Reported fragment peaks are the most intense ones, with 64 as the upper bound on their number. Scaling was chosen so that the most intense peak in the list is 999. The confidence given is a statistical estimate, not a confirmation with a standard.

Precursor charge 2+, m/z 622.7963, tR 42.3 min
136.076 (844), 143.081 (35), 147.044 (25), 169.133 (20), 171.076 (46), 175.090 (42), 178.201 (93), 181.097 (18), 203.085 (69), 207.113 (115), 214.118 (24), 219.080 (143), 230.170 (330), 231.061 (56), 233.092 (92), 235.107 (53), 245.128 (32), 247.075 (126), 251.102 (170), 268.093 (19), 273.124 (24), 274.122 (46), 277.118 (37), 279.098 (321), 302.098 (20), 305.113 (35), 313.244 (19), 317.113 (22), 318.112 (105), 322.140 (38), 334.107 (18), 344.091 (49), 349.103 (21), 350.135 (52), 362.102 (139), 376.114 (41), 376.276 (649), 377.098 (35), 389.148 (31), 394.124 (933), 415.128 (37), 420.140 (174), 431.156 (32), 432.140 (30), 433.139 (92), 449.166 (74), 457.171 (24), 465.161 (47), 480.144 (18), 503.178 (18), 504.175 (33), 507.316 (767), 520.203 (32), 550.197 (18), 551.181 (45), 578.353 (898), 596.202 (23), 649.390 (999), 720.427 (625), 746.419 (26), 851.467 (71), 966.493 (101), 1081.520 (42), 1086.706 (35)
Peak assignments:
376.276 y1
507.316 y2
578.353 y3
649.390 y4
720.427 y5
851.467 y6
966.493 y7
1081.520 y8
279.098 b2
394.124 b3
596.202 b5
376.114 b3-H2O
251.102 a2
143.081 internal AA
175.090 internal MA-CO
203.085 internal MA
214.118 internal AAA
219.080 internal DM-CO
231.061 internal DD
247.075 internal DM
274.122 internal MAA
318.112 internal DMA
362.102 internal DDM
389.148 internal DMAA
433.139 internal DDMA
136.076 Y immonium
230.170 tag ion
Peptide call: YDDMAAAMK(+229.16) (confidence 99%)
Modifications: a TMT 6/10/11-plex tag on K9 | Monoisotopic mass: 1243.5780 Da | Precursor error: +0.0 ppm | Matched intensity: 83% | Bond coverage: 8 of 8 | Residues the ladder does not order: none

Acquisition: Sample from Mus musculus. Experimental condition: run type: fraction series; material: liver; genotype: Hlcs floxed; time: 24 h fasted; tmt mix: eGFP-injected control and iCre-injected Hlcs liver knockout; fraction: 12. Digest: trypsin. For these measurements the instrument was Orbitrap Fusion Lumos and fragmentation was done by HCD.